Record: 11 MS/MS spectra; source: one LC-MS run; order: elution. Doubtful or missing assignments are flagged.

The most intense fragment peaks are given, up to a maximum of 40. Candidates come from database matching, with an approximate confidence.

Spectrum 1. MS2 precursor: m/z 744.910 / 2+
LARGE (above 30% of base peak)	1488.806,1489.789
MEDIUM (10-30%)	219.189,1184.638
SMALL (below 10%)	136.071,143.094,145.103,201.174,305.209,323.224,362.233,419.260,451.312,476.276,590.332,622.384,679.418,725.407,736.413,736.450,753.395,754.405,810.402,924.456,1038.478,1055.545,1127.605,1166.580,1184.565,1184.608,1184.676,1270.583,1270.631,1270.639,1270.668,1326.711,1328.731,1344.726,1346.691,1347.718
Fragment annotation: nothing assigned
Proposed peptide: no reliable match

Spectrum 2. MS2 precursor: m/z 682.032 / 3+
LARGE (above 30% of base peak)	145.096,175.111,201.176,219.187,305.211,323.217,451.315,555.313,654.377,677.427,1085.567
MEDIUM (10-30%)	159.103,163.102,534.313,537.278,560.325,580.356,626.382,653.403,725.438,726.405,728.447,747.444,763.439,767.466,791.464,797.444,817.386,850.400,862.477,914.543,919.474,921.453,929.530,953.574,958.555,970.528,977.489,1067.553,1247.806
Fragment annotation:
- y1 +K[iTRAQ8plex], 451.315
- y2 +E, 580.356
- y3 +P, 677.427
- y4 +N, 791.464
- y5 +A, 862.477
- b2 +[iTRAQ8plex]-SY, 555.313
- b3 +V, 654.377
- b7, 970.528
- b8 +D, 1085.567
- b8-H2O, 1067.553
- a3, 626.382
Proposed peptide: [iTRAQ8plex]-SYVATGSDPANPEK[iTRAQ8plex]
Est. probability: 95%
Other possibilities: -
Chemical formula: C75[13C]14H142N22[15N]2O30
Calculated monoisotopic mass: 2043.0734 Da
Bonds covered: 9 of 13

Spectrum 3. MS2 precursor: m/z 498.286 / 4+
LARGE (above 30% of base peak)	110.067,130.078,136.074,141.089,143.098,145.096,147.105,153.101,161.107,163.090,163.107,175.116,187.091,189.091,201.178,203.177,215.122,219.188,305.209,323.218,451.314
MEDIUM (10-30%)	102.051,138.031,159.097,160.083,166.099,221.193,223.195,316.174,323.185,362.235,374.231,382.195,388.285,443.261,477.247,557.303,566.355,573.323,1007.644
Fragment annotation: nothing assigned
Proposed peptide: no peptide assigned

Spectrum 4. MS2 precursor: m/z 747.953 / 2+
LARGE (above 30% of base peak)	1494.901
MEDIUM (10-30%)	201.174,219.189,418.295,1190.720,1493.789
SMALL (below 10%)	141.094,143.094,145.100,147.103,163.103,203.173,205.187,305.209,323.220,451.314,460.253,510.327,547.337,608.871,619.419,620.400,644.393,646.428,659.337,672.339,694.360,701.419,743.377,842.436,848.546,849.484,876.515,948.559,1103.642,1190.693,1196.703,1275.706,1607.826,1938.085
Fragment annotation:
- y1 +K[iTRAQ8plex], 451.314
- y3 +PA, 619.419
- y5 +TE, 849.484
- y6 +V, 948.559
- b1 +[iTRAQ8plex]-I, 418.295
- b2 +E, 547.337
- b5 +VTE, 876.515
- prec, 1494.901
- tag ion, 305.209
Proposed peptide: [iTRAQ8plex]-IEVTEPAK[iTRAQ8plex]
Est. probability: 70%
Other possibilities: -

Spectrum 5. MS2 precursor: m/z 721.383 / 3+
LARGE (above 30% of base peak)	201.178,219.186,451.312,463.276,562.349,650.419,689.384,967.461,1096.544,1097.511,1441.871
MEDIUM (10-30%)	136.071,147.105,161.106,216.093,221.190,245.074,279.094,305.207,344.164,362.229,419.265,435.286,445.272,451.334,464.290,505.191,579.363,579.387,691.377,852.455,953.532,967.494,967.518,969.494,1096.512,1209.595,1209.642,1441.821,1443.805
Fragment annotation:
- y1 +K[iTRAQ8plex], 451.312
- y2 +Q, 579.387
- y3 +A, 650.419
- b1 +[iTRAQ8plex]-G, 362.229
- b2 +T, 463.276
- b4 +PE, 689.384
- b5 +Y, 852.455
- b6 +D, 967.461
- b7 +E, 1096.512
- b8 +L, 1209.595
- y2-NH3, 562.349
- b2-H2O, 445.272
- a2, 435.286
- internal PEYD, 505.191
- b7 isotope, 1097.511
Proposed peptide: [iTRAQ8plex]-GTPEYDELSTNAQK[iTRAQ8plex] as its M+1 isotope
Est. probability: 90%
Other possibilities: -
Chemical formula: C79[13C]14H149N23[15N]2O33
Calculated monoisotopic mass: 2160.1160 Da
Bonds covered: 10 of 13

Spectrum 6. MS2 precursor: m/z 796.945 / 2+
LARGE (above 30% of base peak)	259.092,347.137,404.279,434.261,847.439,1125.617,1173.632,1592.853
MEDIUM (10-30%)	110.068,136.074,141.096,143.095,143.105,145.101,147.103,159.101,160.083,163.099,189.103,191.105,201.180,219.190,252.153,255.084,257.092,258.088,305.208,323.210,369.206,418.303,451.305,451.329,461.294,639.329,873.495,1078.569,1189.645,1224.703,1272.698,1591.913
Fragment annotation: nothing assigned
Proposed peptide: no reliable match

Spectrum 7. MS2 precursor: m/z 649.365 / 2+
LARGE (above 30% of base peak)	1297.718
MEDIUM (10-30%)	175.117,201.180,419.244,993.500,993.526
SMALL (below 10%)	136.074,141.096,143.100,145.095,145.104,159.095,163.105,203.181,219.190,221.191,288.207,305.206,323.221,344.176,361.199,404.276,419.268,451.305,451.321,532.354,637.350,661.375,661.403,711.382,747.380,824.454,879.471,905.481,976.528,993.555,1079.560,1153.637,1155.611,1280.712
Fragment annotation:
- y1 +R, 175.117
- y2 +W, 361.199
- y4 +YI, 637.350
- y6 +LE, 879.471
- b3 +[iTRAQ8plex]-NLE, 661.375
- b4 +Y, 824.454
- y2-NH3, 344.176
- prec, 1297.718
- Y immonium, 136.074
Proposed peptide: [iTRAQ8plex]-NLEYIWR
Est. probability: 75%
Other possibilities: -

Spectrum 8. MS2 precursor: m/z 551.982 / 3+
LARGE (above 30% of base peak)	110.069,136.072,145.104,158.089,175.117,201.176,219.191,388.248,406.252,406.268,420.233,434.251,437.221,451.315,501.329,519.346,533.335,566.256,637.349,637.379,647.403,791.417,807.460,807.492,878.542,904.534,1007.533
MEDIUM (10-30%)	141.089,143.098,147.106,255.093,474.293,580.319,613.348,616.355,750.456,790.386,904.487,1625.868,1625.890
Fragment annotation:
- y1 +R, 175.117
- y5, 637.379
- y6 +L, 750.456
- y7 +G, 807.460
- y9 +EA, 1007.533
- b1 +[iTRAQ8plex]-T, 406.268
- b2 +I, 519.346
- b3 +Q, 647.403
- b6 +EAG, 904.487
- y1-NH3, 158.089
- b2-H2O, 501.329
Proposed peptide: [iTRAQ8plex]-TIQEAGLYSVLR
Est. probability: 80%
Other possibilities: -

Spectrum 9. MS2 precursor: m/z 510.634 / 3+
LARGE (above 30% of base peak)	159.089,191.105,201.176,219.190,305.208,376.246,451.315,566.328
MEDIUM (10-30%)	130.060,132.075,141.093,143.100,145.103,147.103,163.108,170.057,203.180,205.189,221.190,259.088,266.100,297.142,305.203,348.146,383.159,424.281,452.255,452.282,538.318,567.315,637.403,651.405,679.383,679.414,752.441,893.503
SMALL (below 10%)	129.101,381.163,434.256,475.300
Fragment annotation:
- y1 +K[iTRAQ8plex], 451.315
- y2 +W, 637.403
- b1 +[iTRAQ8plex]-F, 452.282
- b3 +GG, 566.328
- b4 +I, 679.414
- b6 +VD, 893.503
- a1, 424.281
Proposed peptide: [iTRAQ8plex]-FGGIVDWK[iTRAQ8plex]
Est. probability: 75%
Other possibilities: -

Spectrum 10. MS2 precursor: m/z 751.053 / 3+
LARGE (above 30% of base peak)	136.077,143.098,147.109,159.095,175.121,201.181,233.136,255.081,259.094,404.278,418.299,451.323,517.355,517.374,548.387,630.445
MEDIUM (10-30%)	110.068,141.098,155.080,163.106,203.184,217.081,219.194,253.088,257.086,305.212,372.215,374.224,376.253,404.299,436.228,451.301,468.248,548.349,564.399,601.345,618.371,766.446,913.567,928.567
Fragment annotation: nothing assigned
Proposed peptide: no peptide assigned

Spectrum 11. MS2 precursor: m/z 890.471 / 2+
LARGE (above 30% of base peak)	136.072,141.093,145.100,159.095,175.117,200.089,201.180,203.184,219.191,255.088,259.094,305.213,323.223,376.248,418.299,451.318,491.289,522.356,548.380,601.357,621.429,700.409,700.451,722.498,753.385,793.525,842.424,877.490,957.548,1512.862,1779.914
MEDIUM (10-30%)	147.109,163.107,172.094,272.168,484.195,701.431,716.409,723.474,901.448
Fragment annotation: nothing assigned
Proposed peptide: no reliable match

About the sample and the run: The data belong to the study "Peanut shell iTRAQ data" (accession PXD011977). The sample was taken from Arachis hypogaea. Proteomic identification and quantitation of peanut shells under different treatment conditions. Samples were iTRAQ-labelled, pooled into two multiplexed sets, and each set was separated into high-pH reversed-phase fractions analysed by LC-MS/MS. Experimental condition: run type: fraction series; material: shell; extract: high-pH reversed-phase peptide fraction; itraq channels: mixed treatment conditions. The digesting enzyme was trypsin. Instrument used: TripleTOF 5600.